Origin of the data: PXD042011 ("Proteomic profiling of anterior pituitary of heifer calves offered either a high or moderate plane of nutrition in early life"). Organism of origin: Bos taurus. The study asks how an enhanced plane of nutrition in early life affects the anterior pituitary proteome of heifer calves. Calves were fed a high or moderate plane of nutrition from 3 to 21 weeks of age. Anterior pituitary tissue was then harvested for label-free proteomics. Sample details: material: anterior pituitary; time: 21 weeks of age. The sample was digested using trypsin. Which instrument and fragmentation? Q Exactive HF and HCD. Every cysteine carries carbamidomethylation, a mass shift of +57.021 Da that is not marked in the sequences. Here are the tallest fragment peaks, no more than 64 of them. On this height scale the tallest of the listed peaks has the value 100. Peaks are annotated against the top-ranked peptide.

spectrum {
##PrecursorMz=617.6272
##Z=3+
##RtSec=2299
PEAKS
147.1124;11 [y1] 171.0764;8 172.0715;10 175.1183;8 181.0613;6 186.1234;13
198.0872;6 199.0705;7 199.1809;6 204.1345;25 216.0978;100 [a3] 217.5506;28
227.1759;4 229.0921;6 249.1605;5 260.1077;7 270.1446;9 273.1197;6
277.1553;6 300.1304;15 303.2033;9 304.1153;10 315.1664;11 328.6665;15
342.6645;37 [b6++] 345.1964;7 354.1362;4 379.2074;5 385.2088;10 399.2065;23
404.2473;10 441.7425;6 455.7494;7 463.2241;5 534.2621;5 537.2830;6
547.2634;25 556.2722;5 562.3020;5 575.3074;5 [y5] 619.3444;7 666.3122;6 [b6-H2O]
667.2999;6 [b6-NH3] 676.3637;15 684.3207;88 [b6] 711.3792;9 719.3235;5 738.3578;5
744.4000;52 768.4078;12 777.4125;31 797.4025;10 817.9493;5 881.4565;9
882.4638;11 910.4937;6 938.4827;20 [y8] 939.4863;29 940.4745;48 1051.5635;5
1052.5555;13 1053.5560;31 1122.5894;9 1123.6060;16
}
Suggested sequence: AGDFHRNDSIYDALEK (0.90)
Modifications: none
Molecular formula: C80H119N23O28
Monoisotopic mass: 1849.8595 Da
Error: +0.2 ppm
Cleavages seen: 4 of 15
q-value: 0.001
From protein: Bis(5'-adenosyl)-triphosphatase (FHIT, Q1KZG4)
Protein positions: 104-119
Neutral mass: 1849.860 Da
Further peaks fit a co-eluting peptide: QRFDHILYTGNTTVGK, charge 3, m/z 617.32; its peaks: y2 = 204.1345 | y3 = 303.2033 | y4 = 404.2473 | b4 = 547.2634 | y6 = 619.3444 | y7 = 676.3637 | y8 = 777.4125 | b6 = 797.4025 | b7 = 910.4937 | y9 = 940.4745 | y10 = 1053.5560